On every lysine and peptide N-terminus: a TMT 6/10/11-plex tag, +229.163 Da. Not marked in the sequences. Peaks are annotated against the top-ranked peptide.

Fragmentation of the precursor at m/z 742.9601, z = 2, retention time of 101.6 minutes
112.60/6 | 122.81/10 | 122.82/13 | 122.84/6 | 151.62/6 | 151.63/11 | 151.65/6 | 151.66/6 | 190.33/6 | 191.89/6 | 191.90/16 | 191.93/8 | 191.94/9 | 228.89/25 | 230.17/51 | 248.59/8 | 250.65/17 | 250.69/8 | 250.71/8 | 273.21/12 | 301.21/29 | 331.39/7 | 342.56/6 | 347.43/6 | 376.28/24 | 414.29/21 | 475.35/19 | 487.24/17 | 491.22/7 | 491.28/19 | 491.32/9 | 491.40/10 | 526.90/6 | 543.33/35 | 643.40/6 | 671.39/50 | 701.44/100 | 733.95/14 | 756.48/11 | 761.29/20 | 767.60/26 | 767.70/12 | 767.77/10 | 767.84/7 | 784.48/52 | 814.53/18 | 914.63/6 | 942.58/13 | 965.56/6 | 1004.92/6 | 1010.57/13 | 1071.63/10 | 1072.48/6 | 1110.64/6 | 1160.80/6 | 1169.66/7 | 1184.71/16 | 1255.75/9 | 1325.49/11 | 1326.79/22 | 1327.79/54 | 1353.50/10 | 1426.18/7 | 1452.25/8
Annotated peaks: intact tag = 230.17; a1 = 273.21; b1 = 301.21; y1 = 376.28; b2 = 414.29; y2 = 475.35; b3 = 543.33; a4 = 643.40; b4 = 671.39; y4 = 701.44; prec-H2O^2+ = 733.95; a5 = 756.48; b5 = 784.48; y5 = 814.53; y6 = 942.58; b7 = 1010.57; y7 = 1071.63; y8 = 1184.71
Suggested sequence: ALEQLPEVK, very strong, 99%
Chemical formula: C62[13C]8H119N13[15N]2O19 | Error: +2.7 ppm | Backbone bonds with an ion: 7 of 8 | Precursor neutral mass: 1483.906 Da

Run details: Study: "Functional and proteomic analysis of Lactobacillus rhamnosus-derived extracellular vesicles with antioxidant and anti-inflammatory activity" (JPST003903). Derived from Lacticaseibacillus rhamnosus. Experimental condition: strain: BS-Pro-8 (KCTC 15876BP); material: bacterial vesicles (extracellular vesicles and cell-derived vesicles, pooled); method: TMT 6-plex, nano-LC C18, Orbitrap Exploris 480; tmt channels: extracellular vesicles and cell-derived vesicles. Protein digestion was performed with trypsin. Frag. method: HCD.